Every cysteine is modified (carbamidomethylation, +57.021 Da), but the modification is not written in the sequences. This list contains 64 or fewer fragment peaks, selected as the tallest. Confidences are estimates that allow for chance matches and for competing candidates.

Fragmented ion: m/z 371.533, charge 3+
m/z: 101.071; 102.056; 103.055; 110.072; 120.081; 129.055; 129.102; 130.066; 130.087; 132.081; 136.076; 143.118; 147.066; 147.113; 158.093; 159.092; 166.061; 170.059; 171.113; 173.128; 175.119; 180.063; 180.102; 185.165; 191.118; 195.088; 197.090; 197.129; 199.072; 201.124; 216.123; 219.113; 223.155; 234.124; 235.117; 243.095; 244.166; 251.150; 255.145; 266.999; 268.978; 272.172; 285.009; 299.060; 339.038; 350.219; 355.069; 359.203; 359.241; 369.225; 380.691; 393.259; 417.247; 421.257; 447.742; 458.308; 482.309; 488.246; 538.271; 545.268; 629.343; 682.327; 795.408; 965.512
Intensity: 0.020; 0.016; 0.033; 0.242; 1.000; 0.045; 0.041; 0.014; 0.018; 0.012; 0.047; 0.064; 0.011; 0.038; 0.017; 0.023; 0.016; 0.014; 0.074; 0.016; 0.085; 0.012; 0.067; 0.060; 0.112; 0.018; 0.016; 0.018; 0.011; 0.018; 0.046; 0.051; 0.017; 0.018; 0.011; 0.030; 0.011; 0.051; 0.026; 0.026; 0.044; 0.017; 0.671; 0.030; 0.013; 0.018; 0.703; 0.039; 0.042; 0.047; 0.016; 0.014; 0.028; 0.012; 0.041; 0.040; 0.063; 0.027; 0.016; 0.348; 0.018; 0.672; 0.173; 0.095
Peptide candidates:
  FAVLHGESPR - near certain
Calculated monoisotopic mass: 1111.5774 Da; Intensity explained: 57%; Bond coverage: 9 of 9; Protein's organism: Danio rerio; Order taken from the database: none
Ion assignments:
immonium E 102.056
immonium H 110.072
immonium F 120.081
internal AV-CO 143.118
y1-NH3 158.093
internal AV 171.113
y1 175.119
a2 191.118
internal HG 195.088
b2 219.113
internal LH-CO 223.155
internal LH 251.150
y2-NH3 255.145
y2 272.172
internal VLH 350.219
y3 359.203
internal AVLH 421.257
y8++ 447.742
y4 488.246
y5 545.268
y6 682.327
y7 795.408
y9 965.512

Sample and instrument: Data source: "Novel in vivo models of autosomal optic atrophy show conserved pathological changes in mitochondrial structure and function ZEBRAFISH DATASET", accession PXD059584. The sample is from Danio rerio. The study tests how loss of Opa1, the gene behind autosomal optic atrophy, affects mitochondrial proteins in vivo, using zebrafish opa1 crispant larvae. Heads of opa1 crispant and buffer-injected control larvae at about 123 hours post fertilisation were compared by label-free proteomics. Experimental condition: material: larval heads. The peptides come from proteins digested with trypsin. The instrument used was Q Exactive. The peak lists were processed by MaxQuant, which moves fragments of known charge to their 1+ m/z.